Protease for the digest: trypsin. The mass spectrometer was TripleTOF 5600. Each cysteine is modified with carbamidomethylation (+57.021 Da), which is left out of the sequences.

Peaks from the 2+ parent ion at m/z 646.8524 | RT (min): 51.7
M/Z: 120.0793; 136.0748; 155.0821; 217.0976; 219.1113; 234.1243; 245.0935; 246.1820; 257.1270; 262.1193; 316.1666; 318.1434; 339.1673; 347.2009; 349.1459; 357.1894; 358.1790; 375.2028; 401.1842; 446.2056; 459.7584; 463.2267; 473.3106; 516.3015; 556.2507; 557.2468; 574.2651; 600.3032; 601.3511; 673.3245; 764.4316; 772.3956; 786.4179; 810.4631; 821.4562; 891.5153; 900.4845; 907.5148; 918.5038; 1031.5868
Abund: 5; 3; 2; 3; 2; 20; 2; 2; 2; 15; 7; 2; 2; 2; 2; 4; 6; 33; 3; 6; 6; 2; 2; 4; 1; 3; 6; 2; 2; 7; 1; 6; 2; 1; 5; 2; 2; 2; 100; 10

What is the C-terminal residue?
Lysine [K].

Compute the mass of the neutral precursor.
The value is 1291.690 Da, the product of (m/z − 1.00728) and 2.

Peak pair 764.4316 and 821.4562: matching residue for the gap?
The observed gap, 57.0246, agrees with the residue mass of glycine (G), 57.0215.

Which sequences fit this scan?
NFLPGYQQVVK (confidence 0.99)

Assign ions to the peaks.
  120.08 imm(F)
  136.07 imm(Y)
  155.08 int(PG)
  234.12 a2
  245.09 b2-NH3
  246.18 y2
  257.13 int(QQ)
  262.12 b2
  318.14 int(PGY)
  357.19 b3-H2O
  358.18 b3-NH3
  375.20 b3
  446.21 int(PGYQ)
  459.76 y8^2
  473.31 y4
  516.30 y9^2
  574.27 int(PGYQQ)
  764.43 y6
  821.46 y7
  918.50 y8
  1031.59 y9

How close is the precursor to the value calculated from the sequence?
The theoretical m/z is 646.8535, which gives an error of -1.7 ppm.

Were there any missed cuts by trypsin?
None present.

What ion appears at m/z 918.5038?
The ion y8 gives the peak at m/z 918.5038; it corresponds to the last 8 residues (PGYQQVVK), charge 1+.

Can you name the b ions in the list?
b2 and b3.